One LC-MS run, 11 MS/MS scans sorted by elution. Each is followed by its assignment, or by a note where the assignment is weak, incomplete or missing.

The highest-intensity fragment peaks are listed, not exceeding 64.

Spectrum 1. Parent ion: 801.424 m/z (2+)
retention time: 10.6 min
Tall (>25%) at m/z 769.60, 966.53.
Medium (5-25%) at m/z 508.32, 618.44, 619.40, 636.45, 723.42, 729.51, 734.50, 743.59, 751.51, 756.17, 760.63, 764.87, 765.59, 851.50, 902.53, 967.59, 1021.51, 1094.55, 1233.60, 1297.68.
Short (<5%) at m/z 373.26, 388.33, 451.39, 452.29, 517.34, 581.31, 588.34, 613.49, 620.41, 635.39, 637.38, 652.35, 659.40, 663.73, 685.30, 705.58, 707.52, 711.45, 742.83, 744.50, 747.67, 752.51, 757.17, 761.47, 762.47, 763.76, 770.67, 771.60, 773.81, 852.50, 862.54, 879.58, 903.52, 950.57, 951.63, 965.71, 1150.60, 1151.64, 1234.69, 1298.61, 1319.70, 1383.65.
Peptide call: (+304.21)-M(+15.99)EAAQN(+0.98)QGK(+304.21) (99%)
Modified residues: an iTRAQ 8-plex tag on the N-terminus, oxidation on M1, deamidation on N6 and an iTRAQ 8-plex tag on K9
Formula: C52[13C]14H112N18[15N]2O23S
Observed mass: 1600.833 Da
Residues the ladder does not order: none
Peak assignments:
- y1 +K(+304.21), 451.39
- y2 +G, 508.32
- y3 +Q, 636.45
- y4 +N(+0.98), 751.51
- y5 +Q, 879.58
- y6 +A, 950.57
- y7 +A, 1021.51
- y8 +E, 1150.60
- b1 +(+304.21)-M(+15.99), 452.29
- b2 +E, 581.31
- b3 +A, 652.35
- b4 +A, 723.42
- b5 +Q, 851.50
- b6 +N(+0.98), 966.53
- b7 +Q, 1094.55
- y3-H2O, 618.44
- y3-NH3, 619.40
- y4-NH3, 734.50
- y5-NH3, 862.54
- y3-NH3 isotope, 620.41
- y3 isotope, 637.38
- y4 isotope, 752.51
- b5 isotope, 852.50
- y6 isotope, 951.63
- b6 isotope, 967.59

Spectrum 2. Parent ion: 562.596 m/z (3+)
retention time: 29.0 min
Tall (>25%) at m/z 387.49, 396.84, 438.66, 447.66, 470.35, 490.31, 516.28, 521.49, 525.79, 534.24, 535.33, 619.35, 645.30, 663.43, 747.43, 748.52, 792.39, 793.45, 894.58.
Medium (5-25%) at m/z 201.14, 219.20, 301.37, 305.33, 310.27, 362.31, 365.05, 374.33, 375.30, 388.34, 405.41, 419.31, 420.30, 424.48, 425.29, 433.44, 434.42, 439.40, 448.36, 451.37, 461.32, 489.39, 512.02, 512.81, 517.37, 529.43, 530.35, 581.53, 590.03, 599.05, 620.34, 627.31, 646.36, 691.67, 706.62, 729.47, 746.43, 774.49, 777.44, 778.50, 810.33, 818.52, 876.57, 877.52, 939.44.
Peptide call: no reliable match
Observed mass: 1684.766 Da

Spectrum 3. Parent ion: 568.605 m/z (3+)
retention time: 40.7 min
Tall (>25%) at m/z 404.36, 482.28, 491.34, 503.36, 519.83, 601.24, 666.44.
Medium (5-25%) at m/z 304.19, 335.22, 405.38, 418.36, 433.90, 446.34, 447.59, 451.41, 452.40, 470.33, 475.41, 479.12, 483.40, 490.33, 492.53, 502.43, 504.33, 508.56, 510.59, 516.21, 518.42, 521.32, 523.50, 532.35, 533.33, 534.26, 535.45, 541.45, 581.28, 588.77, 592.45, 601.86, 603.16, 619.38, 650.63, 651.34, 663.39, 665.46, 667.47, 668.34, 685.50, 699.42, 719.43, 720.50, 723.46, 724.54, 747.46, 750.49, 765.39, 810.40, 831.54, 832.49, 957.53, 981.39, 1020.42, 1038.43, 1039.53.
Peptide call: (+304.21)-VVYGDTD(-18.01)SVM(+15.99)C(+57.02)R (75%) or (+304.21)-VVYGDT(-18.01)DSVM(+15.99)C(+57.02)R (10%) or (+304.21)-VVYGD(-18.01)TDSVM(+15.99)C(+57.02)R (5%)
Observed mass: 1702.793 Da
Peak assignments, taking the likeliest candidate:
- y2 +C(+57.02)R, 335.22
- y3 +M(+15.99), 482.28
- y4 +V, 581.28
- y5 +S, 668.34
- y7^2+ +TD(-18.01), 433.90
- y8 +D, 981.39
- y8^2+, 491.34
- y9 +G, 1038.43
- y9^2+, 519.83
- y10^2+ +Y, 601.24
- b1 +(+304.21)-V, 404.36
- b2 +V, 503.36
- b3 +Y, 666.44
- b4 +G, 723.46
- b6^2+ +DT, 470.33
- b10^2+, 685.50
- y9-H2O, 1020.42
- y10-H2O^2+, 592.45
- a2, 475.41
- y6 or b11^2+, 765.39
- b1 isotope, 405.38
- y3 isotope, 483.40
- b2 isotope, 504.33
- b3 isotope, 667.47
- b4 isotope, 724.54
- y9 isotope, 1039.53

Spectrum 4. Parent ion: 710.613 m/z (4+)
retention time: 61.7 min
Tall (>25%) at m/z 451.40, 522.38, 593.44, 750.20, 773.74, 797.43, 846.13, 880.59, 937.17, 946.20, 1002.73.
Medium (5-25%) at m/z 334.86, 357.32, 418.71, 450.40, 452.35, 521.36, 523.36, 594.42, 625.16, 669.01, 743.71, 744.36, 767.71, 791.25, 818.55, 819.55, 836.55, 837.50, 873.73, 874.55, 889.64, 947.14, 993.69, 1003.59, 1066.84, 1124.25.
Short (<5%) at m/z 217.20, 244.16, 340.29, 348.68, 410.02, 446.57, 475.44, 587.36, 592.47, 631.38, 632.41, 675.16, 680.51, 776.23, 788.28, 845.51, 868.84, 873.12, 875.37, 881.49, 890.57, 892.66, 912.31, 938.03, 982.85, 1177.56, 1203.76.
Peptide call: (+304.21)-M(+15.99)PFPVN(+0.98)HGASSEDSLLQDAAK(+304.21) (70%) or another sequence or form (30%)
Observed mass: 2838.423 Da
Peak assignments:
- y1 +K(+304.21), 451.40
- y2 +A, 522.38
- y3 +A, 593.44
- y5 +QD, 836.55
- y6^2+ +L, 475.44
- b5, 892.66
- b10^2+, 680.51
- b13^2+ +SED, 846.13
- b14^2+ +S, 889.64
- b15^2+ +L, 946.20
- b16^2+ +L, 1002.73
- b18^2+ +QD, 1124.25
- y5-H2O, 818.55
- y5-NH3, 819.55
- b5-H2O, 874.55
- b14-H2O^2+, 880.59
- b15-H2O^2+, 937.17
- a2, 521.36
- y2 isotope, 523.36
- y3 isotope, 594.42
- y5 isotope, 837.50
- b5-H2O isotope, 875.37

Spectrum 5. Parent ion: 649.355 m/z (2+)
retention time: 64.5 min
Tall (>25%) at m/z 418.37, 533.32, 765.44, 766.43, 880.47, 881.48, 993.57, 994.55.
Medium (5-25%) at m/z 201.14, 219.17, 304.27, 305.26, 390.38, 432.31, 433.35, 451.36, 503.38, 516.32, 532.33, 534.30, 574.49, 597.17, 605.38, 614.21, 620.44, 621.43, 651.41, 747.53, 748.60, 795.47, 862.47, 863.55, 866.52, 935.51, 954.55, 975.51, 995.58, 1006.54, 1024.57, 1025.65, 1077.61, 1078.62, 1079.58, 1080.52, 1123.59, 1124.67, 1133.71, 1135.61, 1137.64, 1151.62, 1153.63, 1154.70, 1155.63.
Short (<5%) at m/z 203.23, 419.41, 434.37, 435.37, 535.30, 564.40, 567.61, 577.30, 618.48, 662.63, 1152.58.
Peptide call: (+304.21)-LN(+0.98)DFASAVR (80%) or another sequence or form (20%)
Observed mass: 1296.695 Da
Peak assignments:
- y4, 432.31
- y5 +A, 503.38
- y7 +DF, 765.44
- y8 +N(+0.98), 880.47
- b1 +(+304.21)-L, 418.37
- b2 +N(+0.98), 533.32
- b4 +DF, 795.47
- b5 +A, 866.52
- b7 +SA, 1024.57
- b8 +V, 1123.59
- y8-H2O, 862.47
- b2-NH3, 516.32
- b6-H2O, 935.51
- b7-H2O, 1006.54
- a1, 390.38
- a3, 620.44
- b1 isotope, 419.41
- b2 isotope, 534.30
- y7 isotope, 766.43
- y8 isotope, 881.48
- b7 isotope, 1025.65
- b8 isotope, 1124.67

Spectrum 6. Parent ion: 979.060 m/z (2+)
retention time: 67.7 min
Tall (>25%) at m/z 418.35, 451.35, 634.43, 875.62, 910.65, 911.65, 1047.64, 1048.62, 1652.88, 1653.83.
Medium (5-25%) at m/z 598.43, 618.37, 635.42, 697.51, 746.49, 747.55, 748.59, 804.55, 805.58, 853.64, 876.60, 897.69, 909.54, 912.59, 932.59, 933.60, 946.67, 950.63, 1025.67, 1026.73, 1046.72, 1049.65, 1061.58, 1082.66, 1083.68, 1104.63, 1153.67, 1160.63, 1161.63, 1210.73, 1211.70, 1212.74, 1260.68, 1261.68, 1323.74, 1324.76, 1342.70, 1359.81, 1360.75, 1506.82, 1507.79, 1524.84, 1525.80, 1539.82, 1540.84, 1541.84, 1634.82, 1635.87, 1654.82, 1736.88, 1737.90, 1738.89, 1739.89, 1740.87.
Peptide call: (+304.21)-ISELGAGN(+0.98)GGVVFK(+304.21) (99%)
Modified residues: an iTRAQ 8-plex tag on the N-terminus, deamidation on N8 and an iTRAQ 8-plex tag on K14
Formula: C74[13C]14H145N21[15N]2O26
Observed mass: 1956.105 Da
Residues the ladder does not order: S2-E3
Peak assignments:
- y1 +K(+304.21), 451.35
- y2 +F, 598.43
- y3 +V, 697.51
- y5 +GV, 853.64
- y6 +G, 910.65
- y7 +N(+0.98), 1025.67
- y8 +G, 1082.66
- y9 +A, 1153.67
- y10 +G, 1210.73
- y11 +L, 1323.74
- y13 +SE, 1539.82
- b1 +(+304.21)-I, 418.35
- b3 +SE, 634.43
- b4 +L, 747.55
- b5 +G, 804.55
- b6 +A, 875.62
- b7 +G, 932.59
- b8 +N(+0.98), 1047.64
- b9 +G, 1104.63
- b10 +G, 1161.63
- b11 +V, 1260.68
- b12 +V, 1359.81
- b13 +F, 1506.82
- b12-NH3, 1342.70
- b3 isotope, 635.42
- b4 isotope, 748.59
- b5 isotope, 805.58
- b6 isotope, 876.60
- y6 isotope, 911.65
- b7 isotope, 933.60
- y7 isotope, 1026.73
- b8 isotope, 1048.62
- y8 isotope, 1083.68
- y10 isotope, 1211.70
- b11 isotope, 1261.68
- y11 isotope, 1324.76
- b12 isotope, 1360.75
- b13 isotope, 1507.79
- y13 isotope, 1540.84

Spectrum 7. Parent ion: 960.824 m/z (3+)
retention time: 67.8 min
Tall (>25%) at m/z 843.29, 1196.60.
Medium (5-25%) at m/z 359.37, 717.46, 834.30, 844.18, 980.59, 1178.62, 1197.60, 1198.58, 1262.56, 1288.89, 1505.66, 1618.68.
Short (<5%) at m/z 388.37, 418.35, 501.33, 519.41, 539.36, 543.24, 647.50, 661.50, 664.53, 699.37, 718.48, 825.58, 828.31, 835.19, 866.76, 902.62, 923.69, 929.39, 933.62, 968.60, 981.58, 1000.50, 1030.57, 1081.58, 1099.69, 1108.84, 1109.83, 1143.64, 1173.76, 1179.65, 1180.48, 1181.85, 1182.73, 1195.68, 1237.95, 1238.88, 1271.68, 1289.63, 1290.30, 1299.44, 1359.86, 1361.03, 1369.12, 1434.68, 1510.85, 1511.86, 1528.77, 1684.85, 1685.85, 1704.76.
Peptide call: (+304.21)-TLQW(+31.99)DTDPSVLQLQSDSELGRR (40%) or another sequence or form (60%)
Observed mass: 2879.450 Da
Peak assignments:
- y3 +GRR, 388.37
- y6 +SEL, 717.46
- y6^2+, 359.37
- y11, 1288.89
- y15, 1684.85
- y15^2+, 843.29
- b2 +(+304.21)-TL, 519.41
- b3 +Q, 647.50
- b5 +W(+31.99)D, 980.59
- b6 +T, 1081.58
- b7 +D, 1196.60
- y9-NH3, 1030.57
- y10-NH3, 1143.64
- y15-H2O^2+, 834.30
- b7-H2O, 1178.62
- y6 isotope, 718.48
- b7 isotope, 1197.60
- y15 isotope, 1685.85

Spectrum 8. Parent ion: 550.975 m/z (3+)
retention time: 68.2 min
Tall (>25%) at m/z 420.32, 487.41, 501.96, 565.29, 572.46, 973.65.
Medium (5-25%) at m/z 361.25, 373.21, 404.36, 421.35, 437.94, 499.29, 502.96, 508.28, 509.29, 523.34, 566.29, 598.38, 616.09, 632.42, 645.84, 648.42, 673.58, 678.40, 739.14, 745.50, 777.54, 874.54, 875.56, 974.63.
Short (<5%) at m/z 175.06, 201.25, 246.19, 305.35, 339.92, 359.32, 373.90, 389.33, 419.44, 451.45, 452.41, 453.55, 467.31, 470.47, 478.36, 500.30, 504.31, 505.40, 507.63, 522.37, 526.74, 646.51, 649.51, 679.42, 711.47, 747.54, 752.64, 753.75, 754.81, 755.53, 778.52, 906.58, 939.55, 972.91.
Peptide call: (+304.21)-VGGNIEVLGFN(+0.98)AR (98%)
Modified residues: an iTRAQ 8-plex tag on the N-terminus and deamidation on N11
Formula: C66[13C]7H119N20[15N]O22
Observed mass: 1649.903 Da
Residues the ladder does not order: G2-N4, A12-R13
Peak assignments:
- y2 +AR, 246.19
- y3 +N(+0.98), 361.25
- y4 +F, 508.28
- y5 +G, 565.29
- y6 +L, 678.40
- y6^2+, 339.92
- y7 +V, 777.54
- y7^2+, 389.33
- y8 +E, 906.58
- b1 +(+304.21)-V, 404.36
- b4 +GGN, 632.42
- b5 +I, 745.50
- b6 +E, 874.54
- b6^2+, 437.94
- b7 +V, 973.65
- b7^2+, 487.41
- b9^2+ +LG, 572.46
- y4 isotope, 509.29
- y5 isotope, 566.29
- y6 isotope, 679.42
- y7 isotope, 778.52
- b6 isotope, 875.56
- b7 isotope, 974.63

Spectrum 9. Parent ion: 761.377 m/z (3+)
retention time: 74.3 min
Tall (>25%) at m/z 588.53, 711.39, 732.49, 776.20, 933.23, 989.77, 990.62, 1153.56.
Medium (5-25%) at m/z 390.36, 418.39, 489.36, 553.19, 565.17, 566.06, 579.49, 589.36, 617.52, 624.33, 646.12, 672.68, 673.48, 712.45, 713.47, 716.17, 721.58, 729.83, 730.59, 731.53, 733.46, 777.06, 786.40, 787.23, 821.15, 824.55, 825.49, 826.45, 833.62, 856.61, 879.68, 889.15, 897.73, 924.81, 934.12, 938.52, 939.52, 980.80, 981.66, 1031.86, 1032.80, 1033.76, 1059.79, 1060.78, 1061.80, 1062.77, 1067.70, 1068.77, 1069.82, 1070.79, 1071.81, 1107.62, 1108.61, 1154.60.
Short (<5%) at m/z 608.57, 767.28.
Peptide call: (+304.21)-LAQDFLDSQNLSAYNTR plus a sodium ion in place of a proton (+21.982 Da), site not determined (90%)
Observed mass: 2281.109 Da
Peak assignments:
- y4, 553.19
- y5 +A, 624.33
- y6 +S, 711.39
- y7 +L, 824.55
- y8 +N, 938.52
- y10 +SQ, 1153.56
- y11^2+ +D(+21.98), 646.12
- y13^2+ +FL, 776.20
- y14^2+ +D, 833.62
- y15^2+ +Q, 897.73
- y16^2+ +A, 933.23
- b1 +(+304.21)-L, 418.39
- b2 +A, 489.36
- b3 +Q, 617.52
- b4 +D, 732.49
- b5 +F, 879.68
- b10^2+, 729.83
- b11^2+ +L, 786.40
- b12-H2O^2+, 821.15
- b13-H2O^2+, 856.61
- y6 isotope, 712.45
- b4 isotope, 733.46
- y8 isotope, 939.52
- y10 isotope, 1154.60

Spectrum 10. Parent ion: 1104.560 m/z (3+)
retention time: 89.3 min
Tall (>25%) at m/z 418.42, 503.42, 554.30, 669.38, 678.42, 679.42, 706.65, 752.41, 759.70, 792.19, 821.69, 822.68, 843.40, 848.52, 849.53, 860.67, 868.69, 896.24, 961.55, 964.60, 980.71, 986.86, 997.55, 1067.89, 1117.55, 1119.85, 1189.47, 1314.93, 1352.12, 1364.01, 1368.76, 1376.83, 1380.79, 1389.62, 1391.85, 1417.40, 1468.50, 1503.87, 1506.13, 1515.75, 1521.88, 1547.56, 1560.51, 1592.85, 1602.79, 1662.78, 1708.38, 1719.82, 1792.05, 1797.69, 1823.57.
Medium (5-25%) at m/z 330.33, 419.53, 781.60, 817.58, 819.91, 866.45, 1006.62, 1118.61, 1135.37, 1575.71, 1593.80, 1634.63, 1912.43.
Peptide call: (+304.21)-LMEP(+15.99)YYFVEVQAPADC(+57.02)VSAVYTVLAR (25%) or (+304.21)-LM(+15.99)EPYYFVEVQAPADC(+57.02)VSAVYTVLAR (10%) or another sequence or form (65%)
Observed mass: 3310.658 Da
Peak assignments, taking the likeliest candidate:
- y7, 821.69
- y14, 1521.88
- y15 +A, 1592.85
- b1 +(+304.21)-L, 418.42
- b3 +ME, 678.42
- b8, 1364.01
- b11 +EVQ, 1719.82
- y9-H2O, 961.55
- b23-H2O^2+, 1468.50
- b25-H2O^2+, 1560.51
- b6 or b16^2+, 1117.55
- b1 isotope, 419.53
- y7 isotope, 822.68
- y15 isotope, 1593.80

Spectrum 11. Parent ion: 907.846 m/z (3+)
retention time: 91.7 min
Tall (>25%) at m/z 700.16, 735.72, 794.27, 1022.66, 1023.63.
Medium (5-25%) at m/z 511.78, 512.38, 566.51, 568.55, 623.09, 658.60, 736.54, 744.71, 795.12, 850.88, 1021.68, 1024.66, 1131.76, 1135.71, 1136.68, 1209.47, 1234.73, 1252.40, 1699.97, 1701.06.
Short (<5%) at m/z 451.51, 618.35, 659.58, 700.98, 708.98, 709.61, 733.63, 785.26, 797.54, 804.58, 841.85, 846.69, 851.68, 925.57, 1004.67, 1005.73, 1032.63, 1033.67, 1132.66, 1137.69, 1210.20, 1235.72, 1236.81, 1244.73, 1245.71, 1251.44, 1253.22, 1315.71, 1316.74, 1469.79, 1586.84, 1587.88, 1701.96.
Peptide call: (+304.21)-EIADLGEVLATAVIPQW(+31.99)QK(+304.21) (85%) or another sequence or form (15%)
Modified residues: an iTRAQ 8-plex tag on the N-terminus, dioxidation on W17 and an iTRAQ 8-plex tag on K19
Formula: C109[13C]14H201N29[15N]2O37
Observed mass: 2720.516 Da
Residues the ladder does not order: E1-E7, W17-K19
Peak assignments:
- y3 +W(+31.99)QK(+304.21), 797.54
- y4 +Q, 925.57
- y5 +P, 1022.66
- y5^2+, 511.78
- y6 +I, 1135.71
- y6^2+, 568.55
- y7 +V, 1234.73
- b7, 1032.63
- b8 +V, 1131.76
- b8^2+, 566.51
- b9 +L, 1244.73
- b9^2+, 623.09
- b10 +A, 1315.71
- b10^2+, 658.60
- b11^2+ +T, 708.98
- b12^2+ +A, 744.71
- b13 +V, 1586.84
- b13^2+, 794.27
- b14 +I, 1699.97
- b14^2+, 850.88
- b11-H2O^2+, 700.16
- b12-H2O^2+, 735.72
- y5 isotope, 1023.63
- b7 isotope, 1033.67
- b8 isotope, 1132.66
- y6 isotope, 1136.68
- y7 isotope, 1235.72
- b9 isotope, 1245.71
- b10 isotope, 1316.74
- b13 isotope, 1587.88
- b14 isotope, 1701.06

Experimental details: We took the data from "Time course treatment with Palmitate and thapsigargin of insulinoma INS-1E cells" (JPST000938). The sample analysed here came from Rattus rattus. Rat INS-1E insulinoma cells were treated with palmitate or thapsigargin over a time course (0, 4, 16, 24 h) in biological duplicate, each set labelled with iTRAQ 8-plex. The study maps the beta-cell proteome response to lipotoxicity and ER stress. Recorded for this sample: material: INS-1E insulinoma cells; strain: INS-1E. Digest: trypsin. The mass spectrometer used was LTQ Orbitrap Velos, with CID as the fragmentation method. Fragments were measured at unit resolution, so match them within 0.5 m/z.